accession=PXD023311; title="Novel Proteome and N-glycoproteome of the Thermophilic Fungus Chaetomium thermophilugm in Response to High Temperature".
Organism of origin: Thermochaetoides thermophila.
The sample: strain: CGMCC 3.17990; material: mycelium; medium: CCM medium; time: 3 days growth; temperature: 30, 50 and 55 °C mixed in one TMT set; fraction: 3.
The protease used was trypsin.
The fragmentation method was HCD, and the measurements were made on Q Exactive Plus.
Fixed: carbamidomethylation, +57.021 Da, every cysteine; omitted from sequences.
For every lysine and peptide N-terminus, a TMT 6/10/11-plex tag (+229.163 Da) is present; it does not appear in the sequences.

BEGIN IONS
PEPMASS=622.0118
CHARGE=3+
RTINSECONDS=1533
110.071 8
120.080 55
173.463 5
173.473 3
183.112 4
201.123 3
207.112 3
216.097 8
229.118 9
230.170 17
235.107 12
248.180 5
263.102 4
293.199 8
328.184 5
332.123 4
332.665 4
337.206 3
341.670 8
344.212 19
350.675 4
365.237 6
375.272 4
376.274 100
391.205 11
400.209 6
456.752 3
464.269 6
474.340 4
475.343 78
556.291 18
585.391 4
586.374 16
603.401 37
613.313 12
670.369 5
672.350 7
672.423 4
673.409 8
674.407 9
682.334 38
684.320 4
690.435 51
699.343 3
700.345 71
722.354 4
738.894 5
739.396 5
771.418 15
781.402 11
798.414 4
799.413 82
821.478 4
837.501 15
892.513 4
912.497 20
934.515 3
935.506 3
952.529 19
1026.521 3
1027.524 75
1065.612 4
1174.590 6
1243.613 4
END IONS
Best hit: NPDGSVLDFSQVK
Reliability: 0.99
Mods: only the fixed ones; Monoisotopic mass: 1863.0144 Da; Mass error: -0.4 ppm; Matched intensity: 86%; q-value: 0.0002; Source protein: MIF4G domain-containing protein (CTHT_0071550, G0SFP0); Position in protein: 572-584; Protein's organism: Chaetomium thermophilum; Neutral mass: 1863.014 Da; Order taken from the database: P2-D3
What each peak is: 120.08: F immonium, 201.12: internal LD-CO, 207.11: internal FS-CO, 216.10: internal SQ, 229.12: internal LD, 230.17: whole tag, 235.11: internal FS, 263.10: internal DF, 328.18: internal VLD, 337.21: y(4)-NH3^2, 344.21: b(1), 376.27: y(1), 475.34: y(2), 556.29: b(3), 585.39: y(3)-H2O, 586.37: y(3)-NH3, 603.40: y(3), 613.31: b(4), 672.35: a(5), 672.42: y(4)-H2O, 673.41: y(4)-NH3, 682.33: b(5)-H2O, 690.44: y(4), 700.35: b(5), 771.42: a(6), 781.40: b(6)-H2O, 799.41: b(6), 837.50: y(5), 912.50: b(7), 934.52: y(6)-H2O, 935.51: y(6)-NH3, 952.53: y(6), 1027.52: b(8), 1065.61: y(7), 1174.59: b(9), 1243.61: b(10)-H2O